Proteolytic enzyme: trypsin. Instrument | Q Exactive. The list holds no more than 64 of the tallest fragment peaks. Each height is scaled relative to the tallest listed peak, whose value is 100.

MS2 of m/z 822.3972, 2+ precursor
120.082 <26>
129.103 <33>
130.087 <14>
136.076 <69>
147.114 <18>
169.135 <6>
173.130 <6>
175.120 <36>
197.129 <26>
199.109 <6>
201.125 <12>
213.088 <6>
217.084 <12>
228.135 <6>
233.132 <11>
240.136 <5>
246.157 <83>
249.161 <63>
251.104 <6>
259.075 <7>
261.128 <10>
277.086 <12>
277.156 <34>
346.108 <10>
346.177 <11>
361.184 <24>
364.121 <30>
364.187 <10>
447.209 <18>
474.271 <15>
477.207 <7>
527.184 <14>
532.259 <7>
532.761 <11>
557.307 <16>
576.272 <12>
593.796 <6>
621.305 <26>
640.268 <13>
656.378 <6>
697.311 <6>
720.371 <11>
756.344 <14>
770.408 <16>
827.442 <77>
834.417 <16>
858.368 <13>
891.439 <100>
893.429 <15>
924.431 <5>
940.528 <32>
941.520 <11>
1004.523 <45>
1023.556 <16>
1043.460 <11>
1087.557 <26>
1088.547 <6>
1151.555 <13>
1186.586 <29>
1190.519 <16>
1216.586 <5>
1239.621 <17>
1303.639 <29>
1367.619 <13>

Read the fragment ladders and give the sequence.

Precursor at m/z 822.3972 and 2+, hence neutral mass 1642.780 Da.

y ladder (C-terminus first), start = water + proton (19.018):
y1 175.120: +156.102 = R
y2 246.157: +71.037 = A
y3 361.184: +115.027 = D
y4 474.271: +113.087 = L/I
y5 621.305: +147.034 = M(+15.99)
y6 720.371: +99.066 = V
y7 834.417: +114.046 = N
y8 891.439: +57.022 = G
y9 1004.523: +113.084 = L/I
y10 1151.555: +147.032 = M(+15.99)
y12 1367.619: +216.064 = a gap (could be D + T, or E + S, in either order)
Difference between MH+ and the last y ion: 276.17 = residues left unassigned

The b series goes from the N-terminus, and its starting value is a proton (1.007):
b2 277.156: +276.149 = a gap (could be L/I + Y, in either order)
b3 364.187: +87.031 = S
b5 640.268: +276.081 = a gap (could be E + M(+15.99), in either order)

Given the precursor mass, the b ion at 364.187 and the y ion at 1151.555 break bonds that are 129.05 apart: E

These steps get as far as (276.149 Da)SEM(ox)LGNVM(ox)LDAR, leaving the gaps open. L = Leu or Ile.

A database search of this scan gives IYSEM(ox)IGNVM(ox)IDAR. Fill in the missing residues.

276.149 Da is IY, whose residues add up to 276.147.
The peptide's calculated mass is 1642.769 Da.

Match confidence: very strong, 99%
What each peak is: 175.120 (y1); 246.157 (y2); 361.184 (y3); 474.271 (y4); 621.305 (y5); 720.371 (y6); 834.417 (y7); 891.439 (y8); 1004.523 (y9); 1151.555 (y10); 1367.619 (y12); 277.156 (b2); 364.187 (b3); 640.268 (b5); 557.307 (y5-CH4SO); 656.378 (y6-CH4SO); 827.442 (y8-CH4SO); 940.528 (y9-CH4SO); 1087.557 (y10-CH4SO); 1303.639 (y12-CH4SO); 346.177 (b3-H2O); 576.272 (b5-CH4SO); 249.161 (a2); 217.084 (int. SE); 233.132 (int. M(ox)I-CO); 251.104 (int. YS); 259.075 (int. EM(ox)-H2O); 261.128 (int. M(ox)I); 277.086 (int. EM(ox)); 346.108 (int. SEM(ox)-H2O); 364.121 (int. SEM(ox)); 477.207 (int. SEM(ox)I); 527.184 (int. YSEM(ox)); 136.076 (imm Y)